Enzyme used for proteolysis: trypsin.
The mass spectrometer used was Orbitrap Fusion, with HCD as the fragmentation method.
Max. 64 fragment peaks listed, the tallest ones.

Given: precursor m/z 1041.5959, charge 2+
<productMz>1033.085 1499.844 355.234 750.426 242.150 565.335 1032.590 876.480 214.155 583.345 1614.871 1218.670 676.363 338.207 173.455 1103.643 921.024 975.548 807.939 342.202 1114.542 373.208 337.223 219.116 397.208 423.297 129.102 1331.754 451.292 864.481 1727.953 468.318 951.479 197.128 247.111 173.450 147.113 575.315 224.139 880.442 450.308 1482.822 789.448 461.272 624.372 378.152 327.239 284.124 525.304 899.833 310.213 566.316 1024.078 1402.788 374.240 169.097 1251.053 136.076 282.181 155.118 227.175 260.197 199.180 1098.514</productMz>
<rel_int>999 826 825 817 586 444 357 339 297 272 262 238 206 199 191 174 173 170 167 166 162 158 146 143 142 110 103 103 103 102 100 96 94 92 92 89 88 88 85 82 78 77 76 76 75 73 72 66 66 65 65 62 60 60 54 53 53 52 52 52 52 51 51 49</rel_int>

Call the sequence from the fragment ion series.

Precursor m/z 1041.5959, charge 2+, neutral mass 2081.177 Da.

From a start of water plus a proton (19.018), the y ions read from the C-terminal end:
y1 147.113: +128.095 = K
y2 260.197: +113.084 = L/I
y3 374.240: +114.043 = N
y4 461.272: +87.032 = S
y5 575.315: +114.043 = N
y6 676.363: +101.048 = T
y7 789.448: +113.085 = L/I
y8 876.480: +87.032 = S
y9 975.548: +99.068 = V
y10 1103.643: +128.095 = K
y11 1218.670: +115.027 = D
y12 1331.754: +113.084 = L/I
y13 1402.788: +71.034 = A
y14 1499.844: +97.056 = P
y15 1614.871: +115.027 = D
y16 1727.953: +113.082 = L/I
Remaining mass between the last y ion and MH+: 354.23 = residues left unassigned

b series (read from the N-terminus; start 1.007, a proton):
b2 242.150: +241.143 = a gap that fits L/I + Q (order open)
b3 355.234: +113.084 = L/I
b4 468.318: +113.084 = L/I
b5 583.345: +115.027 = D

Putting the steps together: (241.143 Da)LLDPALDKVSLTNSNLK. This is not a full sequence. Leu and Ile weigh the same, so both are written L.

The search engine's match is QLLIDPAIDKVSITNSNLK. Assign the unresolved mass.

QL accounts for the 241.143 gap (calc. 241.143).
Whole peptide: calculated 2081.173 Da, measured 2081.177.

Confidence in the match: very high
Identified fragments:
  147.113 y1
  260.197 y2
  374.240 y3
  461.272 y4
  575.315 y5
  676.363 y6
  789.448 y7
  876.480 y8
  975.548 y9
  1103.643 y10
  1218.670 y11
  1331.754 y12
  1402.788 y13
  1499.844 y14
  750.426 y14(2+)
  1614.871 y15
  807.939 y15(2+)
  1727.953 y16
  864.481 y16(2+)
  921.024 y17(2+)
  242.150 b2
  355.234 b3
  468.318 b4
  583.345 b5
  129.102 y1-H2O
  1482.822 y14-NH3
  224.139 b2-H2O
  337.223 b3-H2O
  338.207 b3-NH3
  450.308 b4-H2O
  451.292 b4-NH3
  565.335 b5-H2O
  566.316 b5-NH3
  214.155 a2
  327.239 a3
  1032.590 p-H2O(2+)
  1033.085 p-NH3(2+)
  169.097 int. PA
  199.180 int. LL-CO
  227.175 int. LL
  282.181 int. PAI
  284.124 int. DPA
  342.202 int. LID
  397.208 int. IDPA
  525.304 int. PAIDK
  624.372 int. PAIDKV